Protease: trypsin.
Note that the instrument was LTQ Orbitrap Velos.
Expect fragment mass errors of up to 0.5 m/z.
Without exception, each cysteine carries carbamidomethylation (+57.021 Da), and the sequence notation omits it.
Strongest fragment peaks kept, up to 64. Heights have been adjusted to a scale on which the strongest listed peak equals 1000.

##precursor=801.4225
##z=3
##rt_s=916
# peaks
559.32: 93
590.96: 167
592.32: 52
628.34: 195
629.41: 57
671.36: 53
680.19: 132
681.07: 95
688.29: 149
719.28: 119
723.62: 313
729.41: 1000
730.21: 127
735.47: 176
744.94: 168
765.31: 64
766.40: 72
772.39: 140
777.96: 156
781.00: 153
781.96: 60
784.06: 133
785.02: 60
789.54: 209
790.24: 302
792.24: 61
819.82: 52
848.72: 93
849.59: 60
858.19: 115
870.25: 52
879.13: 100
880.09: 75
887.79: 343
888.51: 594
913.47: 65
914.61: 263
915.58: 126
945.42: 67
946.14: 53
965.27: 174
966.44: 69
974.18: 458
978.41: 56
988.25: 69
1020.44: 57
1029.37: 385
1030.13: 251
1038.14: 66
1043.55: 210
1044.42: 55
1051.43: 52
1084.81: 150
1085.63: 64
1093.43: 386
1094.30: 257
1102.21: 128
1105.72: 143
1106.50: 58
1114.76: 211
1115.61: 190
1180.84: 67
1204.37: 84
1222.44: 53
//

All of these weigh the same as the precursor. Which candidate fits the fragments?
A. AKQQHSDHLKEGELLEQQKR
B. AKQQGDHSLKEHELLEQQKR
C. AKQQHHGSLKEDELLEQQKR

Option B.

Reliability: very high, 99%
Peak annotations:
  559.32 y4
  688.29 y5
  914.61 y7
  1043.55 y8
  590.96 y9++
  719.28 y11++
  887.79 y14++
  945.42 y15++
  974.18 y16++
  1038.14 y17++
  1102.21 y18++
  777.96 y19+++
  628.34 b6
  765.31 b7
  1093.43 b10
  1222.44 b11
  680.19 b12++
  744.94 b13++
  858.19 b15++
  1114.76 b19++
  1105.72 b19-H2O++
  629.41 b6 M+1
  915.58 y7 M+1
  1044.42 y8 M+1
  1094.30 b10 M+1